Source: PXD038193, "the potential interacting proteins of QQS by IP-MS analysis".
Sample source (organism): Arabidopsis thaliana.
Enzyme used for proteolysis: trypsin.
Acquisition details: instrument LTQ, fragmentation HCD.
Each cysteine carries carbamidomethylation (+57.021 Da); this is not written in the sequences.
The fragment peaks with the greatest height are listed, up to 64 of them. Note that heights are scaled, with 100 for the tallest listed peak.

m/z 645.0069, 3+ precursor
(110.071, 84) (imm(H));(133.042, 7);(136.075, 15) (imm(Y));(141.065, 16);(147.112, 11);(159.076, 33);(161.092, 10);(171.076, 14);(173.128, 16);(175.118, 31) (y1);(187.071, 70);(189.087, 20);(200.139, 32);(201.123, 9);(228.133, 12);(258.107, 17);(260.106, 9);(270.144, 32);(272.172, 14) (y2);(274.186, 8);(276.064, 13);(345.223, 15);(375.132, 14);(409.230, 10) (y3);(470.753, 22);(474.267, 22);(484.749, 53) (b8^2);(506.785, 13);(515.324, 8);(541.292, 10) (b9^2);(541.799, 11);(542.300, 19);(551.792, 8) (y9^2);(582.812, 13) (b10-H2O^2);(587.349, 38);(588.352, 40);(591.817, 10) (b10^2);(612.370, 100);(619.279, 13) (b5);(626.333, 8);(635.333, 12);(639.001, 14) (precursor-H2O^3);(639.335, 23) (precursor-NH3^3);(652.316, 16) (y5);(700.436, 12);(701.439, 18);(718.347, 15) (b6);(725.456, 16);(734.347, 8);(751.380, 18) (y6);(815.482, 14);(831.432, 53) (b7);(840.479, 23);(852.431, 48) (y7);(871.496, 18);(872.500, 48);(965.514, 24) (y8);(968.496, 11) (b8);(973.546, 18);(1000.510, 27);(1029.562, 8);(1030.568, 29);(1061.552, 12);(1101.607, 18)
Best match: YSRPDVLHLTVNEHPR (confidence 99%)
Error: +1.2 ppm
Bond coverage: 10 of 15